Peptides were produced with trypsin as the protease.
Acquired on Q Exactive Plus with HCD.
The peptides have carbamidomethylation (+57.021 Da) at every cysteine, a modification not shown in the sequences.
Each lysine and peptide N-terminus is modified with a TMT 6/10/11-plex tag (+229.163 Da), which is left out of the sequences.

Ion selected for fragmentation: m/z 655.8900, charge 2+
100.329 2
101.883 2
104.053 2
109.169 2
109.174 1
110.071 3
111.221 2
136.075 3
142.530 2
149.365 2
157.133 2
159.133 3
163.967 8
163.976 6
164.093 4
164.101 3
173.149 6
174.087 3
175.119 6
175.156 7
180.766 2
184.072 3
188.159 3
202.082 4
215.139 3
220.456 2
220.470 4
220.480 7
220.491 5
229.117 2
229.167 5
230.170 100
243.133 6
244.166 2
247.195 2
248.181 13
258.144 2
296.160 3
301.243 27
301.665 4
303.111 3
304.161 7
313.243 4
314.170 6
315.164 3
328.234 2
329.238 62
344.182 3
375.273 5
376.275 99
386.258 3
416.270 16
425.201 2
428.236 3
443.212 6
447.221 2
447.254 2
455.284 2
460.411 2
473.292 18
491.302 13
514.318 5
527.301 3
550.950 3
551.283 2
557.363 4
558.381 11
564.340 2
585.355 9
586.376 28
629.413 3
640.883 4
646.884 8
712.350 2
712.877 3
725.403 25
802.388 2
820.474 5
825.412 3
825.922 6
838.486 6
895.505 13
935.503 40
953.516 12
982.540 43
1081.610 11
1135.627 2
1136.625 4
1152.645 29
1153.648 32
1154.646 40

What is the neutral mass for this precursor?
Take the m/z, subtract 1.00728, multiply what remains by 2, and you get 1309.765 Da.

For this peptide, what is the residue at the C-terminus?
Lysine, i.e. K.

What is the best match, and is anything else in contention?
VSGIAYDK
Confidence: near certain

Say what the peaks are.
136.075 (imm. Y), 230.170 (intact tag), 258.144 (int(SGI)), 301.243 (a1), 329.238 (b1), 376.275 (y1), 416.270 (b2), 455.284 (b3-H2O), 473.292 (b3), 491.302 (y2), 558.381 (a4), 586.376 (b4), 646.884 (precursor-H2O 2+), 725.403 (y4), 820.474 (b6), 838.486 (y5), 895.505 (y6), 935.503 (b7), 982.540 (y7)

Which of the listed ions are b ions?
b1, b2, b3, b4, b6 and b7.

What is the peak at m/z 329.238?
The peak at m/z 329.238 is assigned to b1, which represents the first residue (V), charge 1+.

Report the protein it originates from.
Aspartokinase (DQK91_06760, A0A6P1ZIJ9), residues 252 to 259; it is shared, with other genes numbering 1.